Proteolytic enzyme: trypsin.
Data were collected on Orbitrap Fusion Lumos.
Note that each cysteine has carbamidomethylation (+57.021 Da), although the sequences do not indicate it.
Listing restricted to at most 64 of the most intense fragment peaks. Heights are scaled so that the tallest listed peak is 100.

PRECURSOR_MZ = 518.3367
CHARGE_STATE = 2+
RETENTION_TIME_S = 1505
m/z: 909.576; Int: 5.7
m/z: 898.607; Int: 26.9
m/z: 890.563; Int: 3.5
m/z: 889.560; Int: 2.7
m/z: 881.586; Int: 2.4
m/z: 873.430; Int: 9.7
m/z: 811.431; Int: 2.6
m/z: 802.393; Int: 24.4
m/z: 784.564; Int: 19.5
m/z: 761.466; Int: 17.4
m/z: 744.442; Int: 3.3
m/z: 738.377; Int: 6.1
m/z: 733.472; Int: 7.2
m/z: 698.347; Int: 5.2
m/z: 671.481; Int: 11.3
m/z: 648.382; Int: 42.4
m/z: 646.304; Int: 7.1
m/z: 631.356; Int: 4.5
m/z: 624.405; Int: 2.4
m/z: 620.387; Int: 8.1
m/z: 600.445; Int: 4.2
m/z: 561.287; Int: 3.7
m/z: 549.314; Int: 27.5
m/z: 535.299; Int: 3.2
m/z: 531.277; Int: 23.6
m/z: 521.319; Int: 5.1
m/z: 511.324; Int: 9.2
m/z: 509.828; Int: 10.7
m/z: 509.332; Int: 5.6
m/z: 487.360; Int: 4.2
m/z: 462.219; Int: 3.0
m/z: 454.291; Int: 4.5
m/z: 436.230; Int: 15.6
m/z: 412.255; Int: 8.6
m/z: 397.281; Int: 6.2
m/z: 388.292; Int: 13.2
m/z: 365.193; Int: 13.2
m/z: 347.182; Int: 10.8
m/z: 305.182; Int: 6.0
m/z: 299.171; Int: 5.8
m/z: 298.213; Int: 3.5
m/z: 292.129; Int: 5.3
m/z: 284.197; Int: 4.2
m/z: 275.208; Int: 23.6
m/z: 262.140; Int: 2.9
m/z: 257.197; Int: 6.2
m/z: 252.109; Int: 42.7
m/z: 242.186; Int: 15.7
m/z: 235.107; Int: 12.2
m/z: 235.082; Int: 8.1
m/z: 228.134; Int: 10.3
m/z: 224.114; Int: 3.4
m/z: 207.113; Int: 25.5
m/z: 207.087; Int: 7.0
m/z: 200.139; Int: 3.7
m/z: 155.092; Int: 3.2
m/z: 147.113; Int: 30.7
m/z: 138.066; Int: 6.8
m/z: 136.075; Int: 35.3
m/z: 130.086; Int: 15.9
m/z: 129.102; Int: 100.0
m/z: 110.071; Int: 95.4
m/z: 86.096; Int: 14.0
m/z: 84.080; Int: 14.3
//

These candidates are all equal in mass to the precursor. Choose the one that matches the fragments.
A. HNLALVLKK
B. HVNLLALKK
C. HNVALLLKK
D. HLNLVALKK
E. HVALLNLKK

Answer A: HNLALVLKK. Matched b and y ions per candidate: 15 for A, 7 for B, 10 for C, 9 for D and 7 for E.

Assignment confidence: 0.99
Peak labels: {"y1+": 147.11, "y2+": 275.21, "y3+": 388.29, "y4+": 487.36, "y5+": 600.45, "y6+": 671.48, "y7+": 784.56, "y8+": 898.61, "b2+": 252.11, "b3+": 365.19, "b4+": 436.23, "b5+": 549.31, "b6+": 648.38, "b7+": 761.47, "b8+": 889.56, "y1-H2O+": 129.10, "y1-NH3+": 130.09, "y2-H2O+": 257.20, "y8-NH3+": 881.59, "b2-NH3+": 235.08, "b3-H2O+": 347.18, "b6-NH3+": 631.36, "b7-NH3+": 744.44, "a2+": 224.11, "a5+": 521.32, "a6+": 620.39, "a7+": 733.47, "prec-H2O++": 509.33, "prec-NH3++": 509.83, "internal-NL-CO": 200.14, "internal-NL": 228.13, "internal-LK": 242.19, "internal-ALV": 284.20, "internal-LAL": 298.21, "internal-NLA": 299.17, "internal-LALV": 397.28, "internal-NLAL": 412.26, "K-NH3 immonium": 84.08, "L/I immonium": 86.10, "H immonium": 110.07}
Likely also present: YAGVDPETGK/2 at m/z 518.75, with b2+ 235.11, b3+ 292.13, y3+ 305.18, y5+ 531.28, y6+ 646.30, y8+ 802.39, y9+ 873.43